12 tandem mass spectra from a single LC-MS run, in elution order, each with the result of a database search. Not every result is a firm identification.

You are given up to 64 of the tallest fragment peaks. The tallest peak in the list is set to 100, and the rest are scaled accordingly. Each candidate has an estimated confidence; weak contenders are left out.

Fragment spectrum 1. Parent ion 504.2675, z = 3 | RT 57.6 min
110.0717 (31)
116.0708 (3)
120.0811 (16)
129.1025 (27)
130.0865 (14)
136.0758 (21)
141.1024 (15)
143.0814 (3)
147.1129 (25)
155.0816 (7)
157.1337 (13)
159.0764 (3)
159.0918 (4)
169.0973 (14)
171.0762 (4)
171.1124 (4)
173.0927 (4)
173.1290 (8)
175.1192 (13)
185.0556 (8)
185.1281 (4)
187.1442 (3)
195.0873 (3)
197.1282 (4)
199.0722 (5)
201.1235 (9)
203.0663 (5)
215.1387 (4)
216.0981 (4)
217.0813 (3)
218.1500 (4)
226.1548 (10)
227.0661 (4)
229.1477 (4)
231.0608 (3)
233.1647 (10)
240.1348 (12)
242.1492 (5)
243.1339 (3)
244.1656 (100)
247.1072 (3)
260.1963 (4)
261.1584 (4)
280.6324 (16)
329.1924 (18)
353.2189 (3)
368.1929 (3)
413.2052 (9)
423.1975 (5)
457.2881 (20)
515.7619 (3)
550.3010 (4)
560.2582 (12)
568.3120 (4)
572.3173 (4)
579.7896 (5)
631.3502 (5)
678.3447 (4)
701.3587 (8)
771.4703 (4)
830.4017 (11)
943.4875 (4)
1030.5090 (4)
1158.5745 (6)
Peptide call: PAAIGASLEEDGPRK
Reliability: fairly high, 95%
Molecular formula: C64H107N19O23
Labelled peaks:
129.1025  y1-H2O
130.0865  y1-NH3
141.1024  a2
147.1129  y1
169.0973  b2
216.0981  int. GAS
229.1477  y4++
240.1348  b3
242.1492  int. AIG
353.2189  b4
457.2881  y4
515.7619  y9++
550.3010  b7-H2O
568.3120  b7
572.3173  y5
579.7896  y11++
701.3587  y6
830.4017  y7
943.4875  y8
1030.5090  y9
1158.5745  y11

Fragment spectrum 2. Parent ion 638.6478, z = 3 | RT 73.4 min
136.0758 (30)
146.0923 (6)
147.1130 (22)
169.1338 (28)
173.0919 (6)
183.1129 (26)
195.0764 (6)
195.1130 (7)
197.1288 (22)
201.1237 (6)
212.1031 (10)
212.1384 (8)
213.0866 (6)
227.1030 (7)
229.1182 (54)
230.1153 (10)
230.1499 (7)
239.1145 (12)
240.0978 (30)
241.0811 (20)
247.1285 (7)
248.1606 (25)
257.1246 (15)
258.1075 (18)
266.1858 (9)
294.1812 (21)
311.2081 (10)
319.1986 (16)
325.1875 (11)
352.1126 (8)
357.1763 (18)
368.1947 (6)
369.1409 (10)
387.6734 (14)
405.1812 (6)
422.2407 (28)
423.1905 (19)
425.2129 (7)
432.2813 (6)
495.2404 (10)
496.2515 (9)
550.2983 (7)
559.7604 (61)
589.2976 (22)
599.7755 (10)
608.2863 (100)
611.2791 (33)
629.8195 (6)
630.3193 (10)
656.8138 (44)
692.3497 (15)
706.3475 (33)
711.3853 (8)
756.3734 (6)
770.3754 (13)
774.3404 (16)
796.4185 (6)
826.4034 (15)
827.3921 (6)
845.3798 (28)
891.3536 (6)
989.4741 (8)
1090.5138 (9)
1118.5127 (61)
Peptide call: KVDRPDDYEPPVQQEV
Reliability: high, 99%
Molecular formula: C83H128N22O30
Labelled peaks:
136.0758  immonium Y
169.1338  int. PV-CO
195.1130  int. PP
197.1288  int. PV
213.0866  int. PD
227.1030  int. EP
229.1182  y2-H2O
230.1153  int. QE-CO
240.0978  int. QE-H2O
247.1285  y2
257.1246  int. QQ
258.1075  int. QE
294.1812  int. PPV
325.1875  b3-H2O
357.1763  y3-H2O
422.2407  int. PPVQ
495.2404  b8++
550.2983  int. PPVQQ
559.7604  b9++
599.7755  b10-NH3++
608.2863  b10++
656.8138  b11++
706.3475  b12++
711.3853  b6
770.3754  b13++
796.4185  y7
826.4034  b7
989.4741  b8
1090.5138  a9
1118.5127  b9

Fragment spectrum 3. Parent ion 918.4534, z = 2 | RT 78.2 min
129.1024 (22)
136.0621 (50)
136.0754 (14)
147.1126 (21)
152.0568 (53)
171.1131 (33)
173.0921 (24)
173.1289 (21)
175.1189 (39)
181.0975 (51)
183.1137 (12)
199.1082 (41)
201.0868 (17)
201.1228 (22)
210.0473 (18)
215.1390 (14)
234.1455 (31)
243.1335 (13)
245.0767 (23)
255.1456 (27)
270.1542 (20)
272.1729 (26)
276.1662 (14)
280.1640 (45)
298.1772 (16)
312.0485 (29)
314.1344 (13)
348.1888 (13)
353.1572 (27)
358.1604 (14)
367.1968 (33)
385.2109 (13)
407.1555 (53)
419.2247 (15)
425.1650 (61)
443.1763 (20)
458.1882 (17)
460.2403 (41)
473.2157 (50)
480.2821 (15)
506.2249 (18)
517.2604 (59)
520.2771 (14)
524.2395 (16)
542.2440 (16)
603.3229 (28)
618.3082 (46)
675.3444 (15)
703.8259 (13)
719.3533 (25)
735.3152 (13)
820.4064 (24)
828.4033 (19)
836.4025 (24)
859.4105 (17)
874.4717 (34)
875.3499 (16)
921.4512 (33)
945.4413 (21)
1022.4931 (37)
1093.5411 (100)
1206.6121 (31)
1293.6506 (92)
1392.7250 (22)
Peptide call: EDPTVSIATTTTTGPESK with an M+1 precursor
Reliability: high, 99%
Molecular formula: C76H127N19O33
Labelled peaks:
129.1024  y1-H2O
147.1126  y1
234.1455  y2
245.0767  b2
280.1640  int. PTV-H2O
298.1772  int. PTV
314.1344  a3
425.1650  b4-H2O
443.1763  b4
460.2403  y4
517.2604  y5
524.2395  b5-H2O
542.2440  b5
618.3082  y6
719.3533  y7
820.4064  y8
921.4512  y9
1022.4931  y10
1093.5411  y11
1206.6121  y12
1293.6506  y13
1392.7250  y14

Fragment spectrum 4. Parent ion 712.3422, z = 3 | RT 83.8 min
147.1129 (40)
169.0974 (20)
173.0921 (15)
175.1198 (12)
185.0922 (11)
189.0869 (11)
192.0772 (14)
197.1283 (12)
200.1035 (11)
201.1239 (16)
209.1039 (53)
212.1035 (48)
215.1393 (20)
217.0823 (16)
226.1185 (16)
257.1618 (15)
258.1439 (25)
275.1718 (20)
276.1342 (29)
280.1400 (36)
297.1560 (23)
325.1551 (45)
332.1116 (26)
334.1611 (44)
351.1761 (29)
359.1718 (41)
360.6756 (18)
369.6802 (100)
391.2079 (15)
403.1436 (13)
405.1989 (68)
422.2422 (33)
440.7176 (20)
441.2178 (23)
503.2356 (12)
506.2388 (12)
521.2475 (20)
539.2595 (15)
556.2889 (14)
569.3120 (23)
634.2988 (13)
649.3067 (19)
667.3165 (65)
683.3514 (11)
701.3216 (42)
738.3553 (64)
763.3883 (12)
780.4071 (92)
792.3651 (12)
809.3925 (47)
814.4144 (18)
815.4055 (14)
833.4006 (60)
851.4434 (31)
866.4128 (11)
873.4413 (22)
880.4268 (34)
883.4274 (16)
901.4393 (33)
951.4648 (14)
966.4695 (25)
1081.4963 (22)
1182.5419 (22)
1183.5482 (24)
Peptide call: RDAQTELSPAQAATHDFM(+15.99)K with an M+2 precursor
Reliability: low, 55%
Competing matches: something else - low, 45%
Labelled peaks:
147.1129  y1
441.2178  y3
701.3216  b6
814.4144  b7
873.4413  a8
883.4274  b8-H2O
901.4393  b8

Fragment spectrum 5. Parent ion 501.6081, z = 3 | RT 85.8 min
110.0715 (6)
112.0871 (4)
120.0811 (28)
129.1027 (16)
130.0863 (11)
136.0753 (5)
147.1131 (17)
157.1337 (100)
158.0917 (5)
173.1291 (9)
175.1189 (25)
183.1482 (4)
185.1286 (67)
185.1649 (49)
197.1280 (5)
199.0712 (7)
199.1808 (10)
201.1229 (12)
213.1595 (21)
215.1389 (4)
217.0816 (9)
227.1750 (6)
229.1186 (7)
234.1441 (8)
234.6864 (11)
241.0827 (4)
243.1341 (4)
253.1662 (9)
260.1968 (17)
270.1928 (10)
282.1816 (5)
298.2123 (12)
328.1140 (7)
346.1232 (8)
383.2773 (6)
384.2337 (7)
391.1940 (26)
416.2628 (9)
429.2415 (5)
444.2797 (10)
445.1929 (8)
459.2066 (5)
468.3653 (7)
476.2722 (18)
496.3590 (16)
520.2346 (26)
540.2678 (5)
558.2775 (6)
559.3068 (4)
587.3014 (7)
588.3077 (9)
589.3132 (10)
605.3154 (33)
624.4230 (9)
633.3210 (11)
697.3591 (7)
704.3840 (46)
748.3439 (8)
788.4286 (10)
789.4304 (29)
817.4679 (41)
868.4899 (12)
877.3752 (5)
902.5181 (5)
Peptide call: IRLLQEDLESER with an M+2 precursor
Reliability: high, 99%
Molecular formula: C63H109N19O23
Labelled peaks:
112.0871  immonium R-NH3
158.0917  y1-NH3
175.1189  y1
253.1662  b2-NH3
270.1928  b2
383.2773  b3
391.1940  y3
468.3653  a4
496.3590  b4
520.2346  y4
624.4230  b5
633.3210  y5
748.3439  y6
868.4899  b7

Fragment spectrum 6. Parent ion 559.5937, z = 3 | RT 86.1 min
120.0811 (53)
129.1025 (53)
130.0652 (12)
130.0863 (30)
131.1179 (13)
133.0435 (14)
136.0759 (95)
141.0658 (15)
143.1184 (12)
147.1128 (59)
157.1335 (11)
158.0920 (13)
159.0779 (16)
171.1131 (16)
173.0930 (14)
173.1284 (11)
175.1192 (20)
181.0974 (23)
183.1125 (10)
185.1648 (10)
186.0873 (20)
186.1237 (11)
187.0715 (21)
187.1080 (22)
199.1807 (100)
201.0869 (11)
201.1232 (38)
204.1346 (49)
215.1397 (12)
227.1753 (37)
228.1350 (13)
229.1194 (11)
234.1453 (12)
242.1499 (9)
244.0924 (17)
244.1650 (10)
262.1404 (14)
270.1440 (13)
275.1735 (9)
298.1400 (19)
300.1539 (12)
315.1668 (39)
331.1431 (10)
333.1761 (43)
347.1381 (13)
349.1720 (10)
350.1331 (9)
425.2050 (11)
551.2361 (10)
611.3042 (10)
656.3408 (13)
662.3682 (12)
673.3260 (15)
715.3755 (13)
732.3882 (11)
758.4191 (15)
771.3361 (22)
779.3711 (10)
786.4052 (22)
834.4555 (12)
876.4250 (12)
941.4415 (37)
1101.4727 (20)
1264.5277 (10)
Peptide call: IIGEYC(+57.02)GLC(+57.02)K(+58.01)YDK
Reliability: medium, 75%
Competing matches: something else - very low, 25%
Labelled peaks:
129.1025  y1-H2O
130.0863  y1-NH3
133.0435  immonium C(cam)
136.0759  immonium Y
147.1128  y1
199.1807  a2
227.1753  b2
262.1404  y2
300.1539  int. IGE
331.1431  int. C(+57.02)GL
350.1331  int. GEY
425.2050  y3
551.2361  y8++
611.3042  y4
771.3361  y5
941.4415  y7
1101.4727  y8
1264.5277  y9

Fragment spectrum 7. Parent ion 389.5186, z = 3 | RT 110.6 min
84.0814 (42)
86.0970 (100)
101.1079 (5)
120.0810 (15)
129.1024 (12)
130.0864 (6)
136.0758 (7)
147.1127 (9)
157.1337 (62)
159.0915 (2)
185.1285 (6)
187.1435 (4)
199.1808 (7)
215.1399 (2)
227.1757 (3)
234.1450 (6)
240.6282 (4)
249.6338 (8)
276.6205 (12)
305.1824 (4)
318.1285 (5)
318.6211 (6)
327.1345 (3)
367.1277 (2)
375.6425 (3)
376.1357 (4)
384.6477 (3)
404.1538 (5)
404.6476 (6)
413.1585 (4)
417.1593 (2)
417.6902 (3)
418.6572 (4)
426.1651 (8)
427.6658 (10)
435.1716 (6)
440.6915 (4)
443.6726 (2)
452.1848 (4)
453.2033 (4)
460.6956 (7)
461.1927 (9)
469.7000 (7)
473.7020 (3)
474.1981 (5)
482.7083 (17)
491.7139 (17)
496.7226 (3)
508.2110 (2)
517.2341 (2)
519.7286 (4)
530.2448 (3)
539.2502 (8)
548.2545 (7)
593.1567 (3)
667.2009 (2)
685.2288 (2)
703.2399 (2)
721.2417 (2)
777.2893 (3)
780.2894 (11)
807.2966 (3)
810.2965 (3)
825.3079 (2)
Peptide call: AILTDYFASK and a calcium ion in place of two protons (+37.947 Da), position not fixed by the fragments
Reliability: fairly high, 90%
Labelled peaks:
84.0814  immonium K-NH3
86.0970  immonium L/I
101.1079  immonium K
120.0810  immonium F
129.1024  y1-H2O
130.0864  y1-NH3
136.0758  immonium Y
147.1127  y1
157.1337  a2
185.1285  b2
187.1435  int. LT-CO
199.1808  int. IL-CO
215.1399  int. LT
227.1757  int. IL
234.1450  y2
305.1824  y3
375.6425  y6-H2O++
376.1357  y6-NH3++
384.6477  y6++
426.1651  y7-H2O++
435.1716  y7++
482.7083  y8-H2O++
491.7139  y8++
539.2502  y9-H2O++
548.2545  y9++

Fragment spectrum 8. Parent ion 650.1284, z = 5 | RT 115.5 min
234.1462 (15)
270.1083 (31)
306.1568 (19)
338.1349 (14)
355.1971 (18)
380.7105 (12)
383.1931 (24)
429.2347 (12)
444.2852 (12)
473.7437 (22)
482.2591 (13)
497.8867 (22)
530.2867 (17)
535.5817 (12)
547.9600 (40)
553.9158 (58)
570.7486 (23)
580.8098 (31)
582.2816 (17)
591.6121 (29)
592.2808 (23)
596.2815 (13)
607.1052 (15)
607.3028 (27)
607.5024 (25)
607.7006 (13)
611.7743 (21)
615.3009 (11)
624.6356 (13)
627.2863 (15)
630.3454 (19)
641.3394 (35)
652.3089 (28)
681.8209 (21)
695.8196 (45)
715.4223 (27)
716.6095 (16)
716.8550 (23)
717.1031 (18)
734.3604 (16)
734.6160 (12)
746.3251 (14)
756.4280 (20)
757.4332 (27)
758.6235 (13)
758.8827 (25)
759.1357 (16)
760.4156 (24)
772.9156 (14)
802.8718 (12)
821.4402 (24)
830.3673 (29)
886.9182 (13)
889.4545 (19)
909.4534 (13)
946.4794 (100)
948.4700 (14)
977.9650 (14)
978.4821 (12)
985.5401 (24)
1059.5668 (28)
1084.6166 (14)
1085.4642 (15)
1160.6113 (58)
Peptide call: N(+0.98)VPAHC(+57.02)SPAFRDIHPGDLVTIGEC(+57.02)RPLSK with an M+2 precursor
Reliability: fairly high, 90%
Molecular formula: C140H222N42O43S2
Labelled peaks:
234.1462  y2
270.1083  int. PGD
306.1568  int. PAH
355.1971  a4
380.7105  y6++
383.1931  b4
429.2347  int. DLVT
444.2852  y4
473.7437  y8++
482.2591  int. PGDLV
530.2867  y9++
547.9600  y15+++
580.8098  y10++
630.3454  y11++
760.4156  y6
772.9156  y14++
821.4402  y15++
889.4545  y7
946.4794  y8
978.4821  y26+++
1059.5668  y9
1160.6113  y10

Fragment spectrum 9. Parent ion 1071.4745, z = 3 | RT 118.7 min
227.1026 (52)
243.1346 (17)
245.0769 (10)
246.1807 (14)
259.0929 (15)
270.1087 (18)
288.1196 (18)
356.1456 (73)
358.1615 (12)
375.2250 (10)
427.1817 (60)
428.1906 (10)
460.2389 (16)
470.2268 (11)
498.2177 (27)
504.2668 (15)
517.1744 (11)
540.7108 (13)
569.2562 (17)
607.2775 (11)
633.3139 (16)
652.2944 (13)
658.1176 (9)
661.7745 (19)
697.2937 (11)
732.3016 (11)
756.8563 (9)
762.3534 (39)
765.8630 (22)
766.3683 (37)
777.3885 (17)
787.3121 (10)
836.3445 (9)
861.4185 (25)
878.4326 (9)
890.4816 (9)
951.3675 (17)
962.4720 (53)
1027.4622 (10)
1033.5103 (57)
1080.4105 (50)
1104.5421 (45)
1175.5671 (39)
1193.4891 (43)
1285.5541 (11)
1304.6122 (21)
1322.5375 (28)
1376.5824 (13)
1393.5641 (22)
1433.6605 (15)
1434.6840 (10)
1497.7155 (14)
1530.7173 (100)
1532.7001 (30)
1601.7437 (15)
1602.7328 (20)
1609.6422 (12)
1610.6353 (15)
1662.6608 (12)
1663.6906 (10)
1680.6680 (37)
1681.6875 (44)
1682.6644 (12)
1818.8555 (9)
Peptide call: KYAEDGGDDELEASEAPEEAAATVEEEEVK with an M+2 precursor
Reliability: high, 99%
Molecular formula: C133H204N32O60
Labelled peaks:
227.1026  int. PE
243.1346  int. EL
245.0769  int. ED
246.1807  y2
259.0929  int. EE
270.1087  int. EAS-H2O
288.1196  int. EAS
356.1456  int. PEE
358.1615  int. DEL
375.2250  y3
427.1817  int. EAPE
498.2177  int. PEEAA
504.2668  y4
517.1744  int. EEEE
540.7108  b10++
569.2562  int. PEEAAA
607.2775  b5
633.3139  y5
661.7745  b12++
697.2937  b13++
732.3016  b14-NH3++
756.8563  y14-H2O++
762.3534  y6
765.8630  y14++
766.3683  y14++ isotope
836.3445  b8
861.4185  y7
951.3675  b9
962.4720  y8
1033.5103  y9
1080.4105  b10
1104.5421  y10
1175.5671  y11
1193.4891  b11
1304.6122  y12
1322.5375  b12
1393.5641  b13
1433.6605  y13
1530.7173  y14
1601.7437  y15
1609.6422  b15
1610.6353  b15 isotope
1662.6608  b16-H2O
1680.6680  b16

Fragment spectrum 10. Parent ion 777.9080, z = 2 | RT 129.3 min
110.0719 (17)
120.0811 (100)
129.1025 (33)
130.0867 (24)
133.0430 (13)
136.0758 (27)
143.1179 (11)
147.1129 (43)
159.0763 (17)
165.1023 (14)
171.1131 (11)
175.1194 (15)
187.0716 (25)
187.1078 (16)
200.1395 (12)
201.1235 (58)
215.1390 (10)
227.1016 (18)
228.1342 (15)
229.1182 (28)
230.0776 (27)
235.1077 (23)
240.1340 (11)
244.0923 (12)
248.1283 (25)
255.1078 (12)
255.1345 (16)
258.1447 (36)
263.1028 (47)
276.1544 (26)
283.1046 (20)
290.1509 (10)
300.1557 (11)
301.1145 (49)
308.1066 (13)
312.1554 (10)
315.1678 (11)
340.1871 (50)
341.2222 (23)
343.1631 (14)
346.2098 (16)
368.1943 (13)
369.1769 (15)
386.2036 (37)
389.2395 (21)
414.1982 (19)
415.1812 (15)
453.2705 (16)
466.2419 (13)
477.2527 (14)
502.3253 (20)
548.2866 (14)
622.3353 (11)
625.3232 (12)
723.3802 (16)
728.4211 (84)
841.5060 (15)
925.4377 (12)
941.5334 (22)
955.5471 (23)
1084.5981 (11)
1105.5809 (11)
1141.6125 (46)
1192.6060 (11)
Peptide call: AN(+0.98)GGLGENLPELIEK
Reliability: high, 98%
Molecular formula: C67H111N17O25
Labelled peaks:
129.1025  y1-H2O
130.0867  y1-NH3
147.1129  y1
159.0763  a2
187.0716  b2
228.1342  int. GGL
230.0776  int. N(+0.98)GG
244.0923  b3
258.1447  y2-H2O
276.1544  y2
283.1046  b4-H2O
300.1557  int. LGE
301.1145  b4
340.1871  int. LPE
343.1631  int. N(+0.98)GGL
386.2036  a5
389.2395  y3
414.1982  b5
453.2705  int. LPEL
502.3253  y4
728.4211  y6
841.5060  y7
955.5471  y8
1084.5981  y9
1141.6125  y10

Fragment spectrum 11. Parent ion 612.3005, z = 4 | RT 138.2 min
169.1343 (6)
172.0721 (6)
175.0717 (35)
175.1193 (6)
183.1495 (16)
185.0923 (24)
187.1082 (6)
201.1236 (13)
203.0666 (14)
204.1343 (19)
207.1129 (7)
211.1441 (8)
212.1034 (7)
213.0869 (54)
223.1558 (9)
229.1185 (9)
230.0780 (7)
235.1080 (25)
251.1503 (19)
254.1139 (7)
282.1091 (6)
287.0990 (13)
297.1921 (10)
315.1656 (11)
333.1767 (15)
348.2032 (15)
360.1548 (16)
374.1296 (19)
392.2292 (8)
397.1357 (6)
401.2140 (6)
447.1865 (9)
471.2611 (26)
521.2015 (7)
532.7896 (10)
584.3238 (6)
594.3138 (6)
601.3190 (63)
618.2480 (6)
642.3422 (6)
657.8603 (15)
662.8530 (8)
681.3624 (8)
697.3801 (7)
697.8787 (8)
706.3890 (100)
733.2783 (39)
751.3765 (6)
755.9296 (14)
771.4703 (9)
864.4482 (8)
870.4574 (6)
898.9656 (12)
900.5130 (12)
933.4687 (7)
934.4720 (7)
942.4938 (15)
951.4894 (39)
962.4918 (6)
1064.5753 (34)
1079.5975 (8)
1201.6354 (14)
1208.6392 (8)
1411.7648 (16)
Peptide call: DSPDFSGNDVPLHLSIRFDEGK with an M+1 precursor
Reliability: high, 99%
Molecular formula: C107H161N29O37
Labelled peaks:
172.0721  int. GN
175.0717  a2
183.1495  int. PL-CO
185.0923  int. SP
187.1082  y2-NH3
201.1236  int. LS
203.0666  b2
204.1343  y2
207.1129  int. FS-CO
211.1441  int. PL
213.0869  int. PD
223.1558  int. LH-CO
230.0780  int. ND
235.1080  int. FS
251.1503  int. LH
282.1091  b3-H2O
287.0990  int. GND
315.1656  y3-H2O
333.1767  y3
348.2032  int. PLH
360.1548  int. PDF
374.1296  int. SGND
397.1357  b4-H2O
401.2140  y10+++
447.1865  int. SPDF
471.2611  y12+++
532.7896  y9++
601.3190  y10++
618.2480  int. PDFSGN
657.8603  y11++
697.3801  y12-H2O++
697.8787  y12-NH3++
706.3890  y12++
751.3765  y6
755.9296  y13++
864.4482  y7
870.4574  y15++
898.9656  y16++
933.4687  y8-H2O
934.4720  y8-NH3
942.4938  y17++
951.4894  y8
1064.5753  y9
1201.6354  y10
1411.7648  y12

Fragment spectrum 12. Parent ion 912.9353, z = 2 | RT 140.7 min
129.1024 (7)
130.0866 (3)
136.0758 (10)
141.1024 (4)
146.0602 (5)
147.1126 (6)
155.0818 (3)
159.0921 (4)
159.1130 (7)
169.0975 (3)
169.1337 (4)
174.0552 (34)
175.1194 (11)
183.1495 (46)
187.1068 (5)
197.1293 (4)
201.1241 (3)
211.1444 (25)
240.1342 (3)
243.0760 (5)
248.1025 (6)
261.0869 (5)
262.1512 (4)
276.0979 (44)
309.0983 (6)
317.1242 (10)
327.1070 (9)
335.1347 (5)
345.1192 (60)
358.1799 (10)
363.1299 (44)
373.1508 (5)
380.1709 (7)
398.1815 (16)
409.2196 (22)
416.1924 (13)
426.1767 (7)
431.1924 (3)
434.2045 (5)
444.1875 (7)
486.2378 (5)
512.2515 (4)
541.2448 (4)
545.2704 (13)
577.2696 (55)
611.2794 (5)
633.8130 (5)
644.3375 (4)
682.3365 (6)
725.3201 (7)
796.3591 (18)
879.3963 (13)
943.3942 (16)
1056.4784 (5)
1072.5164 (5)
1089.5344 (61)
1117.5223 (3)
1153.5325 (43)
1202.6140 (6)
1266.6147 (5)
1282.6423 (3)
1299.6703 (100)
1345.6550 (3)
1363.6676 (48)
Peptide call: GW(+31.99)SVPLPIM(+15.99)ANSDFSR
Reliability: fairly high, 90%
Molecular formula: C80H121N21O26S
Labelled peaks:
159.0921  immonium W
159.1130  int. SV-CO
169.0975  int. SV-H2O
169.1337  int. VP-CO
175.1194  y1
183.1495  int. PL-CO
187.1068  int. SV
197.1293  int. VP
211.1444  int. PL
248.1025  a2
262.1512  y2
276.0979  b2
335.1347  a3
345.1192  b3-H2O
358.1799  int. PIM(+15.99)
363.1299  b3
409.2196  y3
444.1875  b4-H2O
541.2448  b5-H2O
545.2704  y10-CH4SO++
577.2696  y10++
611.2794  y5
633.8130  y11++
682.3365  y12++
725.3201  y6
796.3591  y7
879.3963  y8-CH4SO
943.3942  y8
1056.4784  y9
1089.5344  y10-CH4SO
1153.5325  y10
1202.6140  y11-CH4SO
1266.6147  y11
1299.6703  y12-CH4SO
1345.6550  y12-H2O
1363.6676  y12

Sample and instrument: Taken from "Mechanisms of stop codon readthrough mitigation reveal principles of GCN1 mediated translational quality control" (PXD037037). Species listed for the study: Caenorhabditis elegans and Homo sapiens. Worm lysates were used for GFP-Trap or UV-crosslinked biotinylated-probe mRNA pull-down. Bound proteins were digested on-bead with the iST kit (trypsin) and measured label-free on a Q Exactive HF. Proteolytic enzyme: trypsin. MS instrument: Q Exactive HF | fragmentation: HCD.